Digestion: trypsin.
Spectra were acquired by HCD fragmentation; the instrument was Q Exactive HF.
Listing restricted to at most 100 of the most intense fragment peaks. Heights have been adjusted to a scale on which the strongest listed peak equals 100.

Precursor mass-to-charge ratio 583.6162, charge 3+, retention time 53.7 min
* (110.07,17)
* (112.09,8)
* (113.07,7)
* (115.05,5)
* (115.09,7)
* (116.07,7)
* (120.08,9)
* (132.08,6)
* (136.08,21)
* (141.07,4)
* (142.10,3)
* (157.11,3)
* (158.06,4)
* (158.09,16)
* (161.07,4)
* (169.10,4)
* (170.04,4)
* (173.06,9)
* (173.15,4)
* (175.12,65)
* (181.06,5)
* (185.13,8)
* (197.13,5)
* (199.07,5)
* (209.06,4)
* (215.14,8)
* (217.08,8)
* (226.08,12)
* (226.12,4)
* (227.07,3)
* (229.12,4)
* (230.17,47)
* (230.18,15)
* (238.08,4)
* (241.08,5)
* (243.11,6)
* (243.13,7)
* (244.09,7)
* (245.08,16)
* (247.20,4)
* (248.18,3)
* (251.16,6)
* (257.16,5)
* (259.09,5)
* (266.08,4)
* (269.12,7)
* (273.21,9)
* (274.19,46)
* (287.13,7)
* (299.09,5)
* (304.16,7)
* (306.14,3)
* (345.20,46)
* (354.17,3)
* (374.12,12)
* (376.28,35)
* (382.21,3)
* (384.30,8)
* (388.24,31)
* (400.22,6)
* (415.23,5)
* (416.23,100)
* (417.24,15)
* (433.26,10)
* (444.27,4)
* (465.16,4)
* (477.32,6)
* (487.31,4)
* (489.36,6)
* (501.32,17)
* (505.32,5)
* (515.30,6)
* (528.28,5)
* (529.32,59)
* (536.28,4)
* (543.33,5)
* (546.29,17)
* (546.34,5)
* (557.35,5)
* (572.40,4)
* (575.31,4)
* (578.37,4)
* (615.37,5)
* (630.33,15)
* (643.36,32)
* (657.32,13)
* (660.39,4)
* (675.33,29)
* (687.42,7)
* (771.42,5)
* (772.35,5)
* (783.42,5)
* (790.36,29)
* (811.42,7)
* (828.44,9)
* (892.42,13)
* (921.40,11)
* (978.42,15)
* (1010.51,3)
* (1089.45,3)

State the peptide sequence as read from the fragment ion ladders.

The precursor m/z of 583.6162 at charge 3+ translates to a neutral mass of 1747.827 Da.

From the C-terminus, the y series, with water plus one proton (19.018) as its origin:
y1 175.12: +156.10 = R
y2 304.16: +129.04 = E
y3 417.24: +113.08 = L/I
y4 546.29: +129.05 = E
y5 675.33: +129.04 = E
y6 790.36: +115.03 = D
y7 921.40: +131.04 = M
y8 978.42: +57.02 = G
Going from the last y ion to the whole peptide (MH+): 770.41 = residues not identified by this step

Reading from the N-terminal end, the b series starts at a proton (1.007):
b1 345.20: +344.19 = D with the terminal +229.16
b2 416.23: +71.03 = A
b3 529.32: +113.09 = L/I
b4 643.36: +114.04 = N
b5 771.42: +128.06 = Q
b6 828.44: +57.02 = G

[TMT6plex]-DAINQGMDEELER, calculated mass 1747.825 Da, is the peptide that was matched. The masses do not tell L from I, so that choice is not read from the ladders.

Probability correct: 0.99
Peak annotations:
ion	m/z
b2	416.23
y1	175.12
b3	529.32
tag ion	230.17
b1	345.20
b4	643.36
a2	388.24
y5	675.33
y6	790.36
a3	501.32
y4	546.29
int DE	245.08
y1-NH3	158.09
y3	417.24
y8	978.42
y5-H2O	657.32
int DEE	374.12
y7	921.40
b6	828.44
int EL-CO	215.14
int AI	185.13
Imm-R-NH3	112.09
int DE-CO	217.08
int EL	243.13
y2-NH3	287.13
b6-NH3	811.42
y2	304.16
int NQ	243.11
y3-NH3	400.22
a4	615.37
int EE	259.09
y4-H2O	528.28
b5	771.42
y6-H2O	772.35
int EE-H2O	241.08
int DE-H2O	227.07
y1-H2O	157.11
y9-NH3	1089.45
Looks chimeric with: [TMT6plex]-DAVDFDVR (2+), giving y2 274.19, b3 515.30, y4 536.28, b4 630.33, b6 892.42